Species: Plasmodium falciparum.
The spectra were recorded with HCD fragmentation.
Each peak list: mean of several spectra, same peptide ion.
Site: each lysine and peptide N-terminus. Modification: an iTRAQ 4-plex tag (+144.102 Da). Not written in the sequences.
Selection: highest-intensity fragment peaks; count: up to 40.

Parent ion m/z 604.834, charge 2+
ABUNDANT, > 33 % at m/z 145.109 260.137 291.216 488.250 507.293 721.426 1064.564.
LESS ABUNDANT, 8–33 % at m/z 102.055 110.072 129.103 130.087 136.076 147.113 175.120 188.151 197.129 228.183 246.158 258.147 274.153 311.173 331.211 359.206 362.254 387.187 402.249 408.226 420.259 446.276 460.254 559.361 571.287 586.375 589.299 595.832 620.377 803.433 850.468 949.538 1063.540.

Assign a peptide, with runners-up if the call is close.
{"DVETLSEK": "near certain, 99%"}

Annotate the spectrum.
mz,ion
102.055,E immonium
145.109,intact tag
260.137,b1
291.216,y1
331.211,a2
359.206,b2
402.249,y2-H2O
420.259,y2
460.254,a3
488.250,b3
507.293,y3
571.287,b4-H2O
589.299,b4
595.832,prec-H2O++
620.377,y4
721.426,y5
850.468,y6
949.538,y7